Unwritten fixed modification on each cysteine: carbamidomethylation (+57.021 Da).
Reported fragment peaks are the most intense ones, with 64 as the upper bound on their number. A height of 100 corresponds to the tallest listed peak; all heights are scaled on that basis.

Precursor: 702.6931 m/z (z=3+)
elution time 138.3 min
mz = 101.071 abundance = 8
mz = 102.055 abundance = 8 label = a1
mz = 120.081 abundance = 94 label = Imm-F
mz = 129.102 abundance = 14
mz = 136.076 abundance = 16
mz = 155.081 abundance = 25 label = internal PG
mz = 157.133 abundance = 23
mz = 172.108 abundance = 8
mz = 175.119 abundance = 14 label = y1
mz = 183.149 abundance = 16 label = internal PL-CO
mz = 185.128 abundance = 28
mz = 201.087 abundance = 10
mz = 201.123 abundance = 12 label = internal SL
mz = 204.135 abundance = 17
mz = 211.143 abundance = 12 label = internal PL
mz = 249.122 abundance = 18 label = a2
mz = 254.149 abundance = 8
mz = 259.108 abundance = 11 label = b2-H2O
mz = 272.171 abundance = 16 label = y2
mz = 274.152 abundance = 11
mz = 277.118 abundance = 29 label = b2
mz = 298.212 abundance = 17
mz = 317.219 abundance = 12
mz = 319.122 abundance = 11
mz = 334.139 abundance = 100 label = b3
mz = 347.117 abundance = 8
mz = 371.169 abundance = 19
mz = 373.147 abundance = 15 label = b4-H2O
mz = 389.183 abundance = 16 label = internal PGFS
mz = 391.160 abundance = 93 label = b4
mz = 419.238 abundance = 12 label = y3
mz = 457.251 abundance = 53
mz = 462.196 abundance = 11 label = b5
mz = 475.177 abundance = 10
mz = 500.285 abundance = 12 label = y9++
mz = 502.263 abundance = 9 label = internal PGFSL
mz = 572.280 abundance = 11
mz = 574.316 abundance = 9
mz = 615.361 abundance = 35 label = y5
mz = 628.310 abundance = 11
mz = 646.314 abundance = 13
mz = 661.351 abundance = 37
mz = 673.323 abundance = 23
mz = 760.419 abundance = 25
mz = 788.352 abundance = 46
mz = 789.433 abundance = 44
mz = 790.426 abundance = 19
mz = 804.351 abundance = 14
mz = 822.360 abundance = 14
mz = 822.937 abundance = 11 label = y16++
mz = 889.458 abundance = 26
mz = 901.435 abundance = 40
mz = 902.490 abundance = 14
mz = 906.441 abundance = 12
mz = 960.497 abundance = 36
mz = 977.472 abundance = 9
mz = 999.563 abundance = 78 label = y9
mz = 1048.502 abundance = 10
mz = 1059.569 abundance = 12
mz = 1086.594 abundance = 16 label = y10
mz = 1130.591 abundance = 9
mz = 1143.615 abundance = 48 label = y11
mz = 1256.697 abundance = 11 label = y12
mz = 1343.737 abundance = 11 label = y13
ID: (+27.99)-TFGGAPGFSLGSPLSSPVFPR
How sure: fairly high
PTMs: formylation on the N-terminus
Chemical formula: C98H144N24O28
Explained intensity: 51%
Bonds covered: 13 of 20
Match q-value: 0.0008
Neutral mass: 2105.057 Da
Residues the ladder does not order: T1-F2, P6-F8, P13-S16, P17-V18

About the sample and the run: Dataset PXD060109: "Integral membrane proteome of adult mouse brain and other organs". Taxonomy: Mus musculus. Sample details: genotype: wild type; material: bladder; extract: integral membrane fraction (carbonate-extracted); time: adult. Enzyme used for proteolysis: trypsin.